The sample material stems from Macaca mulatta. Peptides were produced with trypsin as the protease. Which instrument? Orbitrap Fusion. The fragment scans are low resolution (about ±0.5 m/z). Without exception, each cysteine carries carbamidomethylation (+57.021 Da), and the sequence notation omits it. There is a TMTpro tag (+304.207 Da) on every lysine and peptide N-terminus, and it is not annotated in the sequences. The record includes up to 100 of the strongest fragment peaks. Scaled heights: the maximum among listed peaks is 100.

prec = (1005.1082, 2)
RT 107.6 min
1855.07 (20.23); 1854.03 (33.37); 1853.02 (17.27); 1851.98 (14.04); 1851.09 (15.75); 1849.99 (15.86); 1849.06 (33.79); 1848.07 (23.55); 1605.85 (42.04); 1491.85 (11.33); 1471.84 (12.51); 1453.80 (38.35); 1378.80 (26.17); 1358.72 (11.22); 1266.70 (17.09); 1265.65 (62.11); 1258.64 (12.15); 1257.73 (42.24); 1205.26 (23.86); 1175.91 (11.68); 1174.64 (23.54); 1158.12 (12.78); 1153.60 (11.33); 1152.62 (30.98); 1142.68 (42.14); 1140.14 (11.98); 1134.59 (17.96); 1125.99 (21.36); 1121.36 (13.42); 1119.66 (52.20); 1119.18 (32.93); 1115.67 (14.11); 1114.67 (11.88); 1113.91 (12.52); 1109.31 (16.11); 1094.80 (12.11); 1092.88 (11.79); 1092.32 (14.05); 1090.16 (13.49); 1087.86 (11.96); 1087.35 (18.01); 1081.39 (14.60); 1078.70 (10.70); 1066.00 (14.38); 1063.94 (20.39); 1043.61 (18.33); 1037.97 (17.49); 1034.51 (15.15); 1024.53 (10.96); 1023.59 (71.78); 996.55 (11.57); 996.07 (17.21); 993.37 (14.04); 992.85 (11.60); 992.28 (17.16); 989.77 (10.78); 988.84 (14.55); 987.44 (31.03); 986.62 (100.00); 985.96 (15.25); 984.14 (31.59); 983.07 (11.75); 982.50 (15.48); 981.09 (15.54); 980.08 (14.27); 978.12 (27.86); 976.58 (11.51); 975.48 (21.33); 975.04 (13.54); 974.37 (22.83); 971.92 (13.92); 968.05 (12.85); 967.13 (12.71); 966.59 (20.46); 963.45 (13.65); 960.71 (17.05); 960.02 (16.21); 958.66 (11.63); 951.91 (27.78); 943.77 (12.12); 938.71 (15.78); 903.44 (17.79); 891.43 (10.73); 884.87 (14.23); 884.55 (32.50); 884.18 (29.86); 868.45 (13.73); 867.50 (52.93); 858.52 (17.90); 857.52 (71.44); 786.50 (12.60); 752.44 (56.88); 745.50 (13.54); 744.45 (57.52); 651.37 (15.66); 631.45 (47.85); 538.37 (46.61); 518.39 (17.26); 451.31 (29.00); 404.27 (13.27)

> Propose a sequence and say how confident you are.
- VNLILEGVDTISK - very high

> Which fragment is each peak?
mz,ion
404.27,b1
451.31,y1
518.39,b2
538.37,y2
631.45,b3
651.37,y3
744.45,b4
745.50,b4+i
752.44,y4
857.52,b5
858.52,b5+i
867.50,y5
868.45,y5+i
966.59,y6
986.62,b6
987.44,b6+i
996.07,prec-18(2+)
1023.59,y7
1024.53,y7+i
1043.61,b7
1134.59,y8-18
1142.68,b8
1152.62,y8
1153.60,y8+i
1257.73,b9
1258.64,b9+i
1265.65,y9
1266.70,y9+i
1358.72,b10
1378.80,y10
1453.80,b11-18
1471.84,b11
1491.85,y11
1605.85,y12

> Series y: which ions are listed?
y1, y2, y3, y4, y5, y6, y7, y8, y9, y10, y11 and y12.

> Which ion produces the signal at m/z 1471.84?
It is b11 at m/z 1471.84: the first 11 residues (VNLILEGVDTI), charge 1+.

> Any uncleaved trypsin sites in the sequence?
None were missed.